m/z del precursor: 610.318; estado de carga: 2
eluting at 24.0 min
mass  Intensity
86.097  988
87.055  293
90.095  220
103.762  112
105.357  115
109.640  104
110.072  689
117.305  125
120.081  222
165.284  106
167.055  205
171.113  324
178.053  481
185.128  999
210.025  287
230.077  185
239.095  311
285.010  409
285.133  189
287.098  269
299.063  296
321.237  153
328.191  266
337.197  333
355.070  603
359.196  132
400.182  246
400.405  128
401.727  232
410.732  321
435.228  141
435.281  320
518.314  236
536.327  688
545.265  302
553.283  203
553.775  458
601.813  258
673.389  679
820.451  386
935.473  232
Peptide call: LGNDFHTNK(+8.01)R(+10.01) [99%]
PTMs: a heavy SILAC label on K9 and a heavy SILAC label on R10; Molecular formula: C39[13C]12H80N12[15N]6O16; Theoretical neutral mass: 1218.6224 Da; Backbone bonds with an ion: 9 of 9; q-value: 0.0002
Explained peaks:
185.128 y1
86.097 immonium L/I
110.072 immonium H
536.327 y4
673.389 y5
553.775 y9^2
820.451 y6
337.197 y5^2
171.113 b2
410.732 y6^2
435.281 y3
545.265 y9-17^2
87.055 immonium N
287.098 internal GND
328.191 y5-18^2
601.813 p-17^2
400.182 b4
518.314 y4-18
935.473 y7
401.727 y6-18^2
120.081 immonium F
285.133 internal FH
230.077 internal ND
321.237 y2

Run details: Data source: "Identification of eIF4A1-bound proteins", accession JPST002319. Derived from Homo sapiens. The sample: strain: HEK293; material: cells; extract: streptavidin pulldown; silac mix: light naive cells vs heavy SBP-tagged eIF4A1-expressing cells. Protease: trypsin. Run on Q Exactive.